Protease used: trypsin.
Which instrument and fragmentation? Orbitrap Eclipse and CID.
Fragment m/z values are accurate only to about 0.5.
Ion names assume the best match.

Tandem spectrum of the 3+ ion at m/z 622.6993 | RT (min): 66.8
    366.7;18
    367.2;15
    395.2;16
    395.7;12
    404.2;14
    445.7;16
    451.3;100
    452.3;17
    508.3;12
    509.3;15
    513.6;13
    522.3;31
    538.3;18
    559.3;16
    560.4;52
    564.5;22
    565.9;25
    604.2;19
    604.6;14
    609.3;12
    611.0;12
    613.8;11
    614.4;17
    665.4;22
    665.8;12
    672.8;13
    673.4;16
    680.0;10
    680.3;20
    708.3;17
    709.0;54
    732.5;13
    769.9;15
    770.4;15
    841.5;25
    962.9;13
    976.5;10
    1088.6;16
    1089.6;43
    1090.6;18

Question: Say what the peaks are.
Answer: 451.3 is y1 +K(tmtpro) | 522.3 is y2 +A | 732.5 is y4 +PI | 366.7 is y4²⁺ | 395.2 is y5²⁺ +G | 445.7 is y6²⁺ +T | 404.2 is b1 +(tmtpro)-V | 604.2 is b3 +AE | 976.5 is b7 | 672.8 is b11²⁺ | 708.3 is b12²⁺ +A | 452.3 is y1 13C

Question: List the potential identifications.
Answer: (tmtpro)-VAEDGSLTGPIAK(tmtpro)
Match confidence: 99%